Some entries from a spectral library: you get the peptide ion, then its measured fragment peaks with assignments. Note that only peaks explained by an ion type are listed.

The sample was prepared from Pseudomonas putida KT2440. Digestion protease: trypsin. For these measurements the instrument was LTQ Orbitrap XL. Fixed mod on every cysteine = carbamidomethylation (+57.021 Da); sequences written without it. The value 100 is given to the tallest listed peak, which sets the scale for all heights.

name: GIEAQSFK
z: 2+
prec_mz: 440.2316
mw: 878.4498
mz_values: [84.08,86.10,101.07,102.05,129.10,130.09,143.12,147.11,171.11,294.18,381.21,580.31,691.34,709.35]
intensity_values: [6.8,30.2,1.1,2.8,10.5,1.2,100.0,7.5,21.7,1.1,5.6,9.4,2.6,32.0]
ion: ["immonium K-17","immonium L/I","immonium Q","immonium E","y1-18","y1-17","a2","y1","b2","y2","y3","y5","y6-18","y6"]
Match probability: 0.99